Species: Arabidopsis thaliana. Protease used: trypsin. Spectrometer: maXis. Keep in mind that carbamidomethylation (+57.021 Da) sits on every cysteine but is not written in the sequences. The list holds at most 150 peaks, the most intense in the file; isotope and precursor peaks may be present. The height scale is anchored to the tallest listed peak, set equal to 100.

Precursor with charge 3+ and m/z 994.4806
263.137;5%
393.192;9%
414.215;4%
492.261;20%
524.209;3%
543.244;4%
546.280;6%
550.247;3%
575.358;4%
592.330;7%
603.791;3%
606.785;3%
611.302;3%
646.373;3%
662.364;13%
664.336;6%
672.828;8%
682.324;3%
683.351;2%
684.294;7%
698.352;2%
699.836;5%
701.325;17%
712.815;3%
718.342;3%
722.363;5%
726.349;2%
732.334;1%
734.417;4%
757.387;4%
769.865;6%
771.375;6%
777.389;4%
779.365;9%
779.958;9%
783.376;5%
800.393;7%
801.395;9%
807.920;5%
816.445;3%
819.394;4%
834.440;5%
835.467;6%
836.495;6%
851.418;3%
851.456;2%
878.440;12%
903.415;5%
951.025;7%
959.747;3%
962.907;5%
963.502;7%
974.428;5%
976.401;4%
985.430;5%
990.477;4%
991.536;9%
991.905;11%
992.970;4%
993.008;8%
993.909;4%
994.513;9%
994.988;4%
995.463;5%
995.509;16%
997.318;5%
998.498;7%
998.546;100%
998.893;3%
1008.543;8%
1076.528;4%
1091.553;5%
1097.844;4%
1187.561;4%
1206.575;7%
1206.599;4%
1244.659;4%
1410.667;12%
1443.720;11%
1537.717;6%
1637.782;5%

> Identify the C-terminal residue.
Arginine, symbol R.

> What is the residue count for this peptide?
Residue count: 27.

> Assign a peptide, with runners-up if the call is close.
QWVDTAVSTENLVQGFDQETAAVVM(ox)AR
Confidence: 0.99
Also possible: -

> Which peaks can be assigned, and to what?
393.192 → y3 +M(ox)AR
492.261 → y4 +V
662.364 → y6 +AV
834.440 → y8 +TA
963.502 → y9 +E
1091.553 → y10 +Q
546.280 → y10++
1206.575 → y11 +D
603.791 → y11++
1410.667 → y13 +GF
769.865 → y14++ +Q
1637.782 → y15 +V
819.394 → y15++
414.215 → b3 +QWV
701.325 → b6 +DTA
800.393 → b7 +V
1443.720 → b13
816.445 → y8-H2O
684.294 → b6-NH3
783.376 → b7-NH3

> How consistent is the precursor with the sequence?
The m/z calculates to 994.4818, so the error is -1.2 ppm.

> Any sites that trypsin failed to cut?
No site was missed.

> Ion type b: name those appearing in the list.
b3, b6, b7 and b13.

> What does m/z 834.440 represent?
m/z 834.440 is identified as y8, representing the last 8 residues (TAAVVMAR), charge 1+.